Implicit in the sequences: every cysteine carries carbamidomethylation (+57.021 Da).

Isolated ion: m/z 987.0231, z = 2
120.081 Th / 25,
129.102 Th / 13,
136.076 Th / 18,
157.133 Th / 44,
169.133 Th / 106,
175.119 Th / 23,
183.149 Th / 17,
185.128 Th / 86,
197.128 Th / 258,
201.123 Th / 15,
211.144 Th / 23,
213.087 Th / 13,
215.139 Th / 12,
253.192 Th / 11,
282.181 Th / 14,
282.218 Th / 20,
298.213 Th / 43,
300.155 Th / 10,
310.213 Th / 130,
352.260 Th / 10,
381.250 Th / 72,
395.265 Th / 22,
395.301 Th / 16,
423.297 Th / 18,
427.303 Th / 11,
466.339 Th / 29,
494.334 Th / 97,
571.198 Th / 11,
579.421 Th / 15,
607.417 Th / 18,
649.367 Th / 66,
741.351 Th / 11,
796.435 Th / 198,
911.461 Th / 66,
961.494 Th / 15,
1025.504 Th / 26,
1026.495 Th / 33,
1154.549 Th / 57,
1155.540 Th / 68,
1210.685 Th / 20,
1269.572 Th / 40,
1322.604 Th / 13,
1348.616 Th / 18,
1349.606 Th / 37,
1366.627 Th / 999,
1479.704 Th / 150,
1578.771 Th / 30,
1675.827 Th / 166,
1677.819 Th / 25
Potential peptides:
1. ALLPVIPDENDFPYTIR (firm, 99%)
Chemical formula: C92H141N21O27
Theoretical neutral mass: 1972.0306 Da
Cleavages seen: 12 of 16
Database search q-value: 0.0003
Measured neutral mass: 1972.032 Da
Ions assigned:
m/z 120.081: Imm-F
m/z 136.076: Imm-Y
m/z 157.133: a_2
m/z 169.133: int PV-CO
m/z 175.119: y_1
m/z 183.149: int LP-CO
m/z 185.128: b_2
m/z 197.128: int PV
m/z 211.144: int LP
m/z 213.087: int PD
m/z 215.139: int TI
m/z 298.213: b_3
m/z 310.213: int LPV
m/z 395.265: b_4
m/z 423.297: int LLPV
m/z 466.339: a_5
m/z 494.334: b_5
m/z 571.198: int PDEND
m/z 579.421: a_6
m/z 607.417: b_6
m/z 649.367: y_5
m/z 796.435: y_6
m/z 911.461: y_7
m/z 1025.504: y_8
m/z 1154.549: y_9
m/z 1269.572: y_10
m/z 1348.616: y_11-H2O
m/z 1349.606: y_11-NH3
m/z 1366.627: y_11
m/z 1479.704: y_12
m/z 1578.771: y_13
m/z 1675.827: y_14

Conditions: Cell-free extracts and soluble and membrane fractions from cultures grown on H2 with tetrachloroethene were analysed by discovery shotgun proteomics. These runs guided peptide selection for a targeted, heavy-peptide quantification. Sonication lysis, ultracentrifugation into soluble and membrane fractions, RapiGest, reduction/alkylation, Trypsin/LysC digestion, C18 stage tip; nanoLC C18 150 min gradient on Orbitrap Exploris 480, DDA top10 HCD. Digestion enzyme: trypsin. For these measurements the instrument was Orbitrap Exploris 480.